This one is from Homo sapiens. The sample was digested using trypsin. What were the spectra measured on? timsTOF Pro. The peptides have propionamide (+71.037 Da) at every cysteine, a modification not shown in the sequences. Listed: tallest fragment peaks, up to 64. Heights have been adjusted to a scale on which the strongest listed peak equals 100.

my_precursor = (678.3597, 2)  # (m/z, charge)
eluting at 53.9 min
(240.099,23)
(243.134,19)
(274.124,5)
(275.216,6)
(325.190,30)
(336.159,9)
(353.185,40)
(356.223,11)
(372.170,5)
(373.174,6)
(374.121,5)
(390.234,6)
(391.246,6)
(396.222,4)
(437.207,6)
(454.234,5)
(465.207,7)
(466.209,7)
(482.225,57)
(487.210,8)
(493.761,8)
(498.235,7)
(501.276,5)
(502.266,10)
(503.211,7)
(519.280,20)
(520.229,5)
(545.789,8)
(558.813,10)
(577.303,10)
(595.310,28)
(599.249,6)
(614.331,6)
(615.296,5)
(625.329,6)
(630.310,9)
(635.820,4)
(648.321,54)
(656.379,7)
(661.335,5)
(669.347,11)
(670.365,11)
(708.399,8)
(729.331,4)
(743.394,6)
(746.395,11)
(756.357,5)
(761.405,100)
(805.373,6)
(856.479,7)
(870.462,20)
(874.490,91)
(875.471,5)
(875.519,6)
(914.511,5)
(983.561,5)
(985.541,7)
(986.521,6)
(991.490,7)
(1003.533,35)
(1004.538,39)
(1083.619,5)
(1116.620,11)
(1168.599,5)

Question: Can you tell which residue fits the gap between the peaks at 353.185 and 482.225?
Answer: Subtraction gives 129.040, which matches the residue mass of glutamate (E) (129.043).

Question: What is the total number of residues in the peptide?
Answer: It has 11 residues.

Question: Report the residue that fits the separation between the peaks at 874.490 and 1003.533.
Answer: The observed gap, 129.043, agrees with the residue mass of glutamate (E), 129.043.

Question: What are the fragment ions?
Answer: 390.234 y3 | 519.280 y4 | 648.321 y5 | 761.405 y6 | 874.490 y7 | 1003.533 y8 | 502.266 y8^2 | 1116.620 y9 | 558.813 y9^2 | 240.099 b2 | 353.185 b3 | 482.225 b4 | 595.310 b5 | 708.399 b6 | 630.310 y5-H2O | 743.394 y6-H2O | 856.479 y7-H2O | 493.761 y8-NH3^2 | 614.331 y10-NH3^2 | 336.159 b3-NH3 | 577.303 b5-H2O | 325.190 a3 | 454.234 a4 | 669.347 precursor-H2O^2 | 243.134 internal-LE | 373.174 internal-EDK | 374.121 internal-EED | 1004.538 y8+i

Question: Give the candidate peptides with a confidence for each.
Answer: (pyro)-QQLELLEEDKK
Reliability: very strong, 99%
Could also be: nothing close

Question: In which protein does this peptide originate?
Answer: Shootin-1 (SHTN1, A0MZ66), residues 308 to 318.

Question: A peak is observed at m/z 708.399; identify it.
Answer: m/z 708.399, ion b6, the first 6 residues (QQLELL), charge 1+.